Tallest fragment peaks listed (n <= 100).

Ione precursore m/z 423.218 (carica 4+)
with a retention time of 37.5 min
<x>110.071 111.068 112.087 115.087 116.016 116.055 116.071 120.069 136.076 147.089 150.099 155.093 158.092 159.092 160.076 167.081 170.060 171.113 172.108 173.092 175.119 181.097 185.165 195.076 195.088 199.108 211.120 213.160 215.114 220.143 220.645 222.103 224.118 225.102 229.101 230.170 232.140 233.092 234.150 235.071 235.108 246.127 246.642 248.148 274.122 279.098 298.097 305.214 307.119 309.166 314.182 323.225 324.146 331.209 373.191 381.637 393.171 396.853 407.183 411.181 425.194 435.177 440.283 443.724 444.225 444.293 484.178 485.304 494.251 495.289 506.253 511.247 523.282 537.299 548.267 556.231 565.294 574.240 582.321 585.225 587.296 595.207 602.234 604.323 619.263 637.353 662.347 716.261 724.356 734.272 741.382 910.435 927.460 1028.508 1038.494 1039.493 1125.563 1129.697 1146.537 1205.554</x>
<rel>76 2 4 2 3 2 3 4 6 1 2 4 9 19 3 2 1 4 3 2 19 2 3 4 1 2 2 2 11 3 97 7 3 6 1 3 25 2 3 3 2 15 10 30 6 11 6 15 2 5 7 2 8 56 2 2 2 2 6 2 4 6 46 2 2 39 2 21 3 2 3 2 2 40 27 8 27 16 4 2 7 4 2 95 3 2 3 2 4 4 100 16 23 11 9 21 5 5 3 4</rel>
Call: (tmtpro)-YN(-nh3)PTWHC(cam)IVGR, likely
Labelled peaks: 175.119 = y(1), 232.140 = y(2), 331.209 = y(3), 444.293 = y(4), 604.323 = y(5), 741.382 = y(6), 927.460 = y(7), 1028.508 = y(8), 1125.563 = y(9), 565.294 = b(2), 662.347 = b(3), 158.092 = y(1)-17, 215.114 = y(2)-17, 314.182 = y(3)-17, 587.296 = y(5)-17, 724.356 = y(6)-17, 910.435 = y(7)-17, 1205.554 = y(10)-17, 548.267 = b(2)-17, 440.283 = a(1), 537.299 = a(2), 167.081 = int. N(-nh3)P-28, 171.113 = int. PT-28, 181.097 = int. PT-18, 185.165 = int. IV-28, 195.076 = int. N(-nh3)P, 199.108 = int. PT, 213.160 = int. IV, 246.127 = int. C(cam)I-28, 274.122 = int. C(cam)I, 298.097 = int. HC(cam), 324.146 = int. WH, 373.191 = int. C(cam)IV, 407.183 = int. TWH-18, 411.181 = int. HC(cam)I, 425.194 = int. TWH, 484.178 = int. WHC(cam), 585.225 = int. TWHC(cam), 110.071 = imm(H), 112.087 = imm(R-17), 136.076 = imm(Y), 159.092 = imm(W), 305.214 = tag ion

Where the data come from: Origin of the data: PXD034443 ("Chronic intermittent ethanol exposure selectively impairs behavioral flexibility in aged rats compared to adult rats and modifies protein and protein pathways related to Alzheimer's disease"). The sample was sourced from Rattus norvegicus. Experimental condition: material: hippocampus; time: young adult (8 weeks old at start); tmt mix: ethanol gavage and water gavage rats; fraction: 13. Proteins were subjected to digestion with trypsin. Tandem mass spectra were obtained on Q Exactive HF.